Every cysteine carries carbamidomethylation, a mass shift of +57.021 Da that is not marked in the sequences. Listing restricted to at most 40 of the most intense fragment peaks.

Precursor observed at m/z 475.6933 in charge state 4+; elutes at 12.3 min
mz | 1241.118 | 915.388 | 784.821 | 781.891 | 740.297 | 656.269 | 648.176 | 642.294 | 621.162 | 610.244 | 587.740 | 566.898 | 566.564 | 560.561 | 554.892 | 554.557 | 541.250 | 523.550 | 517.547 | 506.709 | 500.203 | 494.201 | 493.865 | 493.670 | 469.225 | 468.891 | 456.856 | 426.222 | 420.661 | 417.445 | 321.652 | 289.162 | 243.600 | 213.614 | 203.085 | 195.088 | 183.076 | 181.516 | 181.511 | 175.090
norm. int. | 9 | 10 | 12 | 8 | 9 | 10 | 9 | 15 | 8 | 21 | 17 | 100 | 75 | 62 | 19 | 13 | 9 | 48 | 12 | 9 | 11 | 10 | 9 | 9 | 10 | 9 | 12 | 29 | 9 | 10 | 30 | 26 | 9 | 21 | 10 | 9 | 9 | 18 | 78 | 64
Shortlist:
* AMEAEGHSGDSGETDHGGR - 0.99
PTMs: none | Theoretical neutral mass: 1898.7449 Da | Intensity explained: 62% | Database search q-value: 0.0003 | Protein: Calponin-homology (CH) domain-containing protein (CHLRE_17g720500v5, A0A2K3CQA4) | Residues: 570-588 | Taxon: Chlamydomonas reinhardtii | Precursor neutral mass: 1898.744 Da
Assigned peaks: 175.090 a2 | 195.088 int(GH) | 203.085 b2 | 213.614 y4^2 | 289.162 y3 | 321.652 y6^2 | 426.222 y4 | 456.856 y14^3 | 506.709 y10-H2O^2 | 523.550 y16^3 | 541.250 y5 | 566.564 y17^3 | 566.898 y17^3+i | 587.740 y12^2 | 610.244 y18^3 | 642.294 y6 | 656.269 y13^2 | 740.297 y15-H2O^2 | 784.821 y16^2 | 915.388 y9

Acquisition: Sample species: Chlamydomonas reinhardtii. Sample details: strain: CC-4422 (dhc1b-3, mt+); genotype: dhc1b-3 temperature-sensitive dynein-2 heavy chain mutant; material: cilia; treatment: 34 °C for 10 hours, in situ DSSO cross-linking; medium: Tris-acetate-phosphate (TAP); extract: DSSO cross-linked peptides, size exclusion chromatography fraction; fraction: SEC B12. The protease used was trypsin. These spectra were measured on Orbitrap Eclipse.